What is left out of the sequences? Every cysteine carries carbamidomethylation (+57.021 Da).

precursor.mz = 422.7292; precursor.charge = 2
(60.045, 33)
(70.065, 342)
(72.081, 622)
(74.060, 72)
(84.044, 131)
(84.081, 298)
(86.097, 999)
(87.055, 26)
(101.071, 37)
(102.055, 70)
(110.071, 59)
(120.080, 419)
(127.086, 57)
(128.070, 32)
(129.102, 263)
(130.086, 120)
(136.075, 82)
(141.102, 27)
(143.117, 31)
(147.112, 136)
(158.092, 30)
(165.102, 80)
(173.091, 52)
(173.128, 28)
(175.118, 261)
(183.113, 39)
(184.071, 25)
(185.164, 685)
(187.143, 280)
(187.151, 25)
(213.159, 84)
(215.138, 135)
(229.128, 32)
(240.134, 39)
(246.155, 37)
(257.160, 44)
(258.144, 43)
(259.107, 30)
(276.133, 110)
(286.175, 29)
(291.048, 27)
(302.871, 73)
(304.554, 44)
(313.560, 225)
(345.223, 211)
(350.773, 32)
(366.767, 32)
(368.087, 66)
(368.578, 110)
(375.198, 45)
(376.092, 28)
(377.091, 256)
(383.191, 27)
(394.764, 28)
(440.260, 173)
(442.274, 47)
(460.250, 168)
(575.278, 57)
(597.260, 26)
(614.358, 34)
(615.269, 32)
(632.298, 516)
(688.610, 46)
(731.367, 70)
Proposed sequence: LVGN[Deamidated]DVAR (99%)
Modifications: deamidation on N4; Elemental formula: C35H61N11O13; Precursor error: -1.4 ppm; Bond coverage: 7 of 7; Source protein: Lipoprotein lipase (Lpl, P11152); Position in protein: 130-137; Species: Mus musculus; Order not fixed by the main ion series: none
Peak annotations:
| m/z | ion |
|---|---|
| 72.081 | V immonium |
| 86.097 | L/I immonium |
| 158.092 | y1-NH3 |
| 175.118 | y1 |
| 185.164 | a2 |
| 213.159 | b2 |
| 229.128 | y2-NH3 |
| 246.155 | y2 |
| 345.223 | y3 |
| 460.250 | y4 |
| 575.278 | y5 |
| 615.269 | y6-NH3 |
| 632.298 | y6 |
| 731.367 | y7 |

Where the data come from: The sample comes from Mus musculus. Recorded for this sample: treatment: anti-DBT antibody pull-down. Enzymatic digestion was performed using trypsin. Instrument = Q Exactive; fragmentation = HCD.